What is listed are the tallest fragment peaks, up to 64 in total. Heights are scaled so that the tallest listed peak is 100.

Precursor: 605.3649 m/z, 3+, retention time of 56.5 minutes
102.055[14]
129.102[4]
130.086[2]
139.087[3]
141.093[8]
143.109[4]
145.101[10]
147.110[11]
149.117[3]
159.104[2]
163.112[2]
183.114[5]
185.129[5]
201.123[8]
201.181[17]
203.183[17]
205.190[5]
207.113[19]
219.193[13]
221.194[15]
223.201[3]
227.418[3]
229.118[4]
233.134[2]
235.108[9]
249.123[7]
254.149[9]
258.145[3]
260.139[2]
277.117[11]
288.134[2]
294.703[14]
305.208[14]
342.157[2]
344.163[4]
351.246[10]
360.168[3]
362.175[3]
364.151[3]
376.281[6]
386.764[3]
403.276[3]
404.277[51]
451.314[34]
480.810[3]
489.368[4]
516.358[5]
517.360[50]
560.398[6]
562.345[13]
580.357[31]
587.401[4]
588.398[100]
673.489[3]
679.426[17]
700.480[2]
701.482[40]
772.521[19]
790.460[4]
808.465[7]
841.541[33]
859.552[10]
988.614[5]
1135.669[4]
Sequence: (+304.21)-VLALASFEVEK(+304.21) - secure, 99%
Modified residues: an iTRAQ 8-plex tag on the N-terminus and an iTRAQ 8-plex tag on K11 | Chemical formula: C70[13C]14H140N18[15N]2O23 | Calculated mass: 1813.0811 Da | Matched intensity: 72% | Backbone bonds with an ion: 10 of 10 | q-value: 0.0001 | Precursor neutral mass: 1813.073 Da | Order taken from the database: none
Matched peaks: y1 = 451.314, y2 = 580.357, y3 = 679.426, y4 = 808.465, b1 = 404.277, b2 = 517.360, b3 = 588.398, b4 = 701.482, b5 = 772.521, b6 = 859.552, b8 = 1135.669, y2-H2O = 562.345, y4-H2O = 790.460, b6-H2O = 841.541, b7-H2O = 988.614, a1 = 376.281, a2 = 489.368, a3 = 560.398, a4 = 673.489, int(LA) = 185.129, int(EV-CO) = 201.123, int(SF-CO) = 207.113, int(EV) = 229.118, int(SF) = 235.108, int(FE-CO) = 249.123, int(FE) = 277.117, immonium E = 102.055, tag ion = 305.208

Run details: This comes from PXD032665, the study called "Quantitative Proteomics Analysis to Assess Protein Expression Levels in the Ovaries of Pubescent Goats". Material from Capra hircus was analysed. The sample: strain: Anhui white goat; material: ovary; itraq mix: prepubertal and pubertal ovaries. Enzymatic digestion was performed using trypsin. Acquisition was done on Q Exactive HF.